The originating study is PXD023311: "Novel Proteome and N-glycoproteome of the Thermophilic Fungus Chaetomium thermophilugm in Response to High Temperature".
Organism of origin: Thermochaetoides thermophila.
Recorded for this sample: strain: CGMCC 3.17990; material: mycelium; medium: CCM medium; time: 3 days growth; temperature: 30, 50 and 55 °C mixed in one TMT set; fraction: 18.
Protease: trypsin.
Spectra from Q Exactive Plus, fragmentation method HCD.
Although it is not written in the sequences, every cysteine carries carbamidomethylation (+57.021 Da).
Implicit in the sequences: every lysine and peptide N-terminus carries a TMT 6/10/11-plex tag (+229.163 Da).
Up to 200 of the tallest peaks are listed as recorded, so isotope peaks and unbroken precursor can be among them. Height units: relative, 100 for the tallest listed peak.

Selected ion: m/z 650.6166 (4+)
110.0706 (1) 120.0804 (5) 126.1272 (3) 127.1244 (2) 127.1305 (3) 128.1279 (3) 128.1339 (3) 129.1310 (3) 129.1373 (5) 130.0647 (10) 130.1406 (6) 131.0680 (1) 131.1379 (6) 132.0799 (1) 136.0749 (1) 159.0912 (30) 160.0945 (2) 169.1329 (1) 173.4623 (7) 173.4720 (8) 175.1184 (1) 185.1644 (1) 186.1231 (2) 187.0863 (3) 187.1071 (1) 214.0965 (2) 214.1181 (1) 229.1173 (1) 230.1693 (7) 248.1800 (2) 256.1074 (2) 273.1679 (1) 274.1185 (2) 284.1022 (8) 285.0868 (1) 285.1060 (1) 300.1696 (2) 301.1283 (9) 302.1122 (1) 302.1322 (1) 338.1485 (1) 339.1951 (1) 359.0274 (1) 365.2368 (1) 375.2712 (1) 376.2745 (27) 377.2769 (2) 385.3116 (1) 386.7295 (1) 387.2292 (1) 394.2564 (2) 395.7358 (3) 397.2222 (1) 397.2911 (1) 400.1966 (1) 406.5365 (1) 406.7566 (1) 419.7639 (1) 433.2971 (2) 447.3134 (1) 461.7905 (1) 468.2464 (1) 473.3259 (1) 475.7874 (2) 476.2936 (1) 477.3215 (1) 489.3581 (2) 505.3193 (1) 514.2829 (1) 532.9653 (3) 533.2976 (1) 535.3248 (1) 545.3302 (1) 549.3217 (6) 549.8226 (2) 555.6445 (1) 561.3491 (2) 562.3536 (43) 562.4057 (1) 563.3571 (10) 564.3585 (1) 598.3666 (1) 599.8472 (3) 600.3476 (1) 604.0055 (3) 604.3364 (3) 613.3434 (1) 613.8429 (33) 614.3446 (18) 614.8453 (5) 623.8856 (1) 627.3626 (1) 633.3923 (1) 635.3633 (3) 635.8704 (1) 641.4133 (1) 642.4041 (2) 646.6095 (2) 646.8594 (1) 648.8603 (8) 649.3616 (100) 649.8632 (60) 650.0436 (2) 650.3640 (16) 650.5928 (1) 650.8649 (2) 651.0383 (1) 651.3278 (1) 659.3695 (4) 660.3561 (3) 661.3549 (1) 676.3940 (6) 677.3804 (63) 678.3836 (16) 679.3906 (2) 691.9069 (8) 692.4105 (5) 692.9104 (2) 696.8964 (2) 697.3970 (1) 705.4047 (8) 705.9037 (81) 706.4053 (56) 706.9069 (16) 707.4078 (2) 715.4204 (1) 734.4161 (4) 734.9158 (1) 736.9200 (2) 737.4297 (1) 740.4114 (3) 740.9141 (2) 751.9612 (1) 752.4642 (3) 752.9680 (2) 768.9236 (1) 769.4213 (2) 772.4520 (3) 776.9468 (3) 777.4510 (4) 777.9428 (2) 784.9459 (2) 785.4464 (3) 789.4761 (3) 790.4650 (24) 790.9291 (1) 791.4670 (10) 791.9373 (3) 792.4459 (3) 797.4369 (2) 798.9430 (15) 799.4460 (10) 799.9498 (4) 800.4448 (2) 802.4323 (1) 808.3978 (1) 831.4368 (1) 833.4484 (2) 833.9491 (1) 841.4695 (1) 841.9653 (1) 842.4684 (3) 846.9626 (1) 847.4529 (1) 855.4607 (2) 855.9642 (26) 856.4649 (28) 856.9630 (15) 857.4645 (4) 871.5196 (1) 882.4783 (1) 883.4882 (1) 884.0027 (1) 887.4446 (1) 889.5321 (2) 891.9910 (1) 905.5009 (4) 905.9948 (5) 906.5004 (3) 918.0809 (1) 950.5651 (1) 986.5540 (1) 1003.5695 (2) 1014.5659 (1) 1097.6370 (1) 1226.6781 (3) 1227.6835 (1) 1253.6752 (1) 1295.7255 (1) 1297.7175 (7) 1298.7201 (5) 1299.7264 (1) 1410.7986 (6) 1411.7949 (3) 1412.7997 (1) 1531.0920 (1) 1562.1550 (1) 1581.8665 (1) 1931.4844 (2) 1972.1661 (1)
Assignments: 120.0804 imm(F), 126.1272 tag reporter, 127.1244 tag reporter, 127.1305 tag reporter, 128.1279 tag reporter, 128.1339 tag reporter, 129.1310 tag reporter, 129.1373 tag reporter, 130.1406 tag reporter, 131.1379 tag reporter, 136.0749 imm(Y), 159.0912 imm(W), 160.0945 imm(W) isotope, 186.1231 int. NV-CO, 214.1181 int. NV, 229.1173 int. IN(deam), 230.1693 whole tag, 273.1679 y2-NH3++, 274.1185 int. N(deam)W-CO, 300.1696 int. IW, 301.1283 int. WN, 302.1122 int. N(deam)W, 302.1322 int. WN isotope, 339.1951 y3++, 376.2745 y1+, 377.2769 y1+ isotope, 394.2564 b3++, 395.7358 y4++, 400.1966 int. WNV, 475.7874 b4++, 476.2936 b4++ isotope, 545.3302 y2-NH3+, 549.3217 b5++, 549.8226 b5++ isotope, 562.3536 y2+, 563.3571 y2+ isotope, 564.3585 y2+ 2nd isotope, 613.8429 b6++, 614.3446 b6++ isotope, 614.8453 b6++ 2nd isotope, 659.3695 y3-H2O+, 660.3561 y3-NH3+, 661.3549 y3-NH3+ isotope, 677.3804 y3+, 678.3836 y3+ isotope, 679.3906 y3+ 2nd isotope, 696.8964 b8-H2O++, 697.3970 b8-H2O++ isotope, 705.9037 b8++, 706.4053 b8++ isotope, 706.9069 b8++ 2nd isotope, 707.4078 b8++ 3rd isotope, 772.4520 y4-H2O+, 790.4650 y4+, 791.4670 y4+ isotope, 798.9430 b9++, 799.4460 b9++ isotope, 799.9498 b9++ 2nd isotope, 800.4448 b9++ 3rd isotope, 846.9626 b10-H2O++, 847.4529 b10-NH3++, 855.9642 b10++, 856.4649 b10++ isotope, 856.9630 b10++ 2nd isotope, 857.4645 b10++ 3rd isotope, 889.5321 y5+, 905.5009 b11++, 905.9948 b11++ isotope, 906.5004 b11++ 2nd isotope, 950.5651 b4+, 986.5540 y6-NH3+, 1003.5695 y6+, 1097.6370 b5+, 1226.6781 b6+, 1227.6835 b6+ isotope, 1297.7175 b7+, 1298.7201 b7+ isotope, 1299.7264 b7+ 2nd isotope, 1410.7986 b8+, 1411.7949 b8+ isotope, 1412.7997 b8+ 2nd isotope
First choice: KAEYFEAIWNVIN(deam)WK
How sure: very high
Alternatives: none
Error: -3.1 ppm | Matched intensity: 63% | Bond coverage: 12 of 14 | Protein: Superoxide dismutase (CTHT_0019550, G0S339) | Protein positions: 204-218 | Taxon: Chaetomium thermophilum | Measured neutral mass: 2598.437 Da | Order not shown by the fragments: K1-E3